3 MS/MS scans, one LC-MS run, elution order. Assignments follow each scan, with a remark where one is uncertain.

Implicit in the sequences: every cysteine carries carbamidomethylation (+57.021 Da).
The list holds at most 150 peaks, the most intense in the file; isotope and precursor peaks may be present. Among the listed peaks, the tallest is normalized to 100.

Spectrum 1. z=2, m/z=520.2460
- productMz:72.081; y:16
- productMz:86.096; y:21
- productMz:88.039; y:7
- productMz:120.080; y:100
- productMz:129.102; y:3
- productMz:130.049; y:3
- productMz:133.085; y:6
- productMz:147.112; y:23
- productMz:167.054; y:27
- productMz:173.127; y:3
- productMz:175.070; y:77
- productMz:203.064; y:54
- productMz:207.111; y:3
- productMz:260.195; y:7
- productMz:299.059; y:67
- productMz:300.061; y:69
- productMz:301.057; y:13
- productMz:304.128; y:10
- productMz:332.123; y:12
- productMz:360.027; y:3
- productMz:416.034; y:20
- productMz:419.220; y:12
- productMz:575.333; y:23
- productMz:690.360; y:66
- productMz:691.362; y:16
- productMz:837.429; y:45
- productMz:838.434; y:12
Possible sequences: no peptide assigned

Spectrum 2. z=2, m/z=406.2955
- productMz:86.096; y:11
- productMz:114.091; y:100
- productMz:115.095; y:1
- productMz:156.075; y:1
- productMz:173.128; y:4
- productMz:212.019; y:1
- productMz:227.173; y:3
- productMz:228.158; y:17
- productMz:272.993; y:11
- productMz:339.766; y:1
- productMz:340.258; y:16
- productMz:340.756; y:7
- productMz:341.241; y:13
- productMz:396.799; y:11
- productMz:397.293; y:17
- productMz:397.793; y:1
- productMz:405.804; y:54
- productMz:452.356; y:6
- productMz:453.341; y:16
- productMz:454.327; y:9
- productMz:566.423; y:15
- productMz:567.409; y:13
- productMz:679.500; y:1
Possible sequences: none found

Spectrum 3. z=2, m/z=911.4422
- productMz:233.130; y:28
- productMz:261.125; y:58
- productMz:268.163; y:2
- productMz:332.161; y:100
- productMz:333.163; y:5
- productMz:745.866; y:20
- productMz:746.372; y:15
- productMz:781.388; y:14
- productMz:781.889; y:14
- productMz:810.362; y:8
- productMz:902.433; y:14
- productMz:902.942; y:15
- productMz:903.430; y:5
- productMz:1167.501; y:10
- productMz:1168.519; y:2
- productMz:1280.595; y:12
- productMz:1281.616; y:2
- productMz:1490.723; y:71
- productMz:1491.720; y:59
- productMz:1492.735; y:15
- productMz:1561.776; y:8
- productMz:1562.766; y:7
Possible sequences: no peptide assigned

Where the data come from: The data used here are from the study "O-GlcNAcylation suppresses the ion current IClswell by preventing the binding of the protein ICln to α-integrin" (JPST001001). The sample comes from Homo sapiens. The study asks how O-GlcNAcylation of the protein ICln controls the swelling-activated chloride current IClswell and regulatory volume decrease in a human renal cell line. ICln was immunoprecipitated and the gel band analysed by mass spectrometry to find O-GlcNAcylated residues. The deposit holds a single immunoprecipitate band and its identification result. Cell lysate immunoprecipitated with anti-ICln antibodies, Protein A beads, SDS-PAGE, Coomassie-stained band excised, in-gel trypsin digestion; nanoACQUITY UPLC, BEH130 C18 column, 45 min gradient, Q Exactive plus. Enzyme: trypsin.